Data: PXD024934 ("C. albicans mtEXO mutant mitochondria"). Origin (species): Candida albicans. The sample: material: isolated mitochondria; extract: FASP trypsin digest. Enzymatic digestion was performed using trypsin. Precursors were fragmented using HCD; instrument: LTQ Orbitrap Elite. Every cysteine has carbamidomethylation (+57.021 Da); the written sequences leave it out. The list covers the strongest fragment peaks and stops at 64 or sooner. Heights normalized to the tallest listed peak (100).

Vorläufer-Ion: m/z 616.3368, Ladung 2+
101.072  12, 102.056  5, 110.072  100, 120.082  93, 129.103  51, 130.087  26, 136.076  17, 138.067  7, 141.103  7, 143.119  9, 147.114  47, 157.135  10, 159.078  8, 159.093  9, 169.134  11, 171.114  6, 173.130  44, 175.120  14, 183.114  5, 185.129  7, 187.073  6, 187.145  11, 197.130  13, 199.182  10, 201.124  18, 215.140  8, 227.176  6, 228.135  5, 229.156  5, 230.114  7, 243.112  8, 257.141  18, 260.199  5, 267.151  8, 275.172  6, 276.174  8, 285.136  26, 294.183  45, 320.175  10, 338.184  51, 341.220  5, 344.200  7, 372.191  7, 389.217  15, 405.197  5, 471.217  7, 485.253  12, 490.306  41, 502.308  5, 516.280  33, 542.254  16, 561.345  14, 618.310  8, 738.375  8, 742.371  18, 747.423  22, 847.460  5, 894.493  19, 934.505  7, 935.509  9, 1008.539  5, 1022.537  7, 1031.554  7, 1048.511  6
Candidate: TVHFWAPVFK, secure, 99%
Modifications: none
Formula: C63H86N14O12
Precursor mass error: +3.3 ppm
Matched intensity: 74%
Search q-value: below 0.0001
Protein match: Mitochondrial pyruvate carrier (CAALFM_CR08610WA, Q5A328)
Residues: 23-32
Order taken from the database: T1-V2, P7-V8
Marked peaks: {"H immonium": 110.072, "F immonium": 120.082, "y(1)-H2O": 129.103, "y(1)-NH3": 130.087, "y(1)": 147.114, "W immonium": 159.093, "int(PV-CO)": 169.134, "a(2)": 173.130, "b(2)-H2O": 183.114, "int(PV)": 197.130, "b(2)": 201.124, "int(HF-CO)": 257.141, "y(2)-H2O": 276.174, "int(HF)": 285.136, "y(2)": 294.183, "b(3)-H2O": 320.175, "b(3)": 338.184, "int(PVF)": 344.200, "int(FWA)": 405.197, "int(HFW)": 471.217, "b(4)": 485.253, "y(4)": 490.306, "y(8)²⁺": 516.280, "int(HFWA)": 542.254, "y(5)": 561.345, "b(6)": 742.371, "y(6)": 747.423, "y(7)": 894.493, "y(8)": 1031.554}